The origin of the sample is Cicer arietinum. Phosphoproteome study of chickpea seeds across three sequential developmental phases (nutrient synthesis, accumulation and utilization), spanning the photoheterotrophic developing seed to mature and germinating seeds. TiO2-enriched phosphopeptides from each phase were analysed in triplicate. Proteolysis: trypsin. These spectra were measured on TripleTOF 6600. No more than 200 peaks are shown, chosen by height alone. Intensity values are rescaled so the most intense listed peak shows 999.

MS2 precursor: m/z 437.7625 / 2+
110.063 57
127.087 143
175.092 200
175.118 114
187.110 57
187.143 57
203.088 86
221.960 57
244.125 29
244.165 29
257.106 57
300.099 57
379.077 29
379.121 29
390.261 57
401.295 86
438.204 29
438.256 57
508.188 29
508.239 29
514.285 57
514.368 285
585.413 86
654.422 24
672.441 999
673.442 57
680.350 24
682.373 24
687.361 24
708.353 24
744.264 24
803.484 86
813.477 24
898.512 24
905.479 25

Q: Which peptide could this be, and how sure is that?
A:
1. AMSAILLR	99%

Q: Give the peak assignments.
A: 672.441 y6 | 514.368 y4 | 175.092 a2 | 175.118 y1 | 203.088 b2 | 401.295 y3 | 585.413 y5 | 803.484 y7 | 673.442 y6 iso1 | 654.422 y6-H2O

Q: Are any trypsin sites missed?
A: It has none.